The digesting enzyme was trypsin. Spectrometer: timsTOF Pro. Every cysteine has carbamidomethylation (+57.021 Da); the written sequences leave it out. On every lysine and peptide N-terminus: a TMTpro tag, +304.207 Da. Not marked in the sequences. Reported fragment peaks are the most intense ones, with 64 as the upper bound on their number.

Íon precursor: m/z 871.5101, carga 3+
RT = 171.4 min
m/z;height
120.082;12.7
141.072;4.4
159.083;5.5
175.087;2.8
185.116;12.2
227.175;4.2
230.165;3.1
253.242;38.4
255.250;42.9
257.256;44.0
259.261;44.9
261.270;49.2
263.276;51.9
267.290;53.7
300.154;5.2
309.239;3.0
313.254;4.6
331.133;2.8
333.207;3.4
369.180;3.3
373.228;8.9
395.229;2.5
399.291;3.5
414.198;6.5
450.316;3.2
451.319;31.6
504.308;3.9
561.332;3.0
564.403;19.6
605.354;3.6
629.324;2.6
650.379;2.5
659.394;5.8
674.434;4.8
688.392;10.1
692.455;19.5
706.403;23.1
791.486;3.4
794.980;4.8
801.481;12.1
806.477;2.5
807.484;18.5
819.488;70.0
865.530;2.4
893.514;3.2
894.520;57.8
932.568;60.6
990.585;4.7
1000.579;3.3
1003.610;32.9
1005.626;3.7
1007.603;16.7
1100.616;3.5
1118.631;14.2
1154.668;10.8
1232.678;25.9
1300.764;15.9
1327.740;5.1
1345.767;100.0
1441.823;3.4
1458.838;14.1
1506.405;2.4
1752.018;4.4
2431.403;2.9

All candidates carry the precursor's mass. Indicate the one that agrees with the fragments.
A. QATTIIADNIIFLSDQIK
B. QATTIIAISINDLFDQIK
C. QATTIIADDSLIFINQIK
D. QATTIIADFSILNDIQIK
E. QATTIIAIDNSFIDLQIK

Choice A (QATTIIADNIIFLSDQIK).

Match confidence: near certain
Interpreted peaks: 451.319 -> y1, 564.403 -> y2, 692.455 -> y3, 807.484 -> y4, 894.520 -> y5, 1007.603 -> y6, 1154.668 -> y7, 504.308 -> b2, 605.354 -> b3, 706.403 -> b4, 819.488 -> b5, 932.568 -> b6, 1003.610 -> b7, 1118.631 -> b8, 1232.678 -> b9, 1345.767 -> b10, 1458.838 -> b11, 990.585 -> y6-NH3, 688.392 -> b4-H2O, 801.481 -> b5-H2O, 1100.616 -> b8-H2O, 1327.740 -> b10-H2O, 1441.823 -> b11-NH3, 227.175 -> int(II), 300.154 -> int(IAD), 414.198 -> int(IADN), 120.082 -> imm. F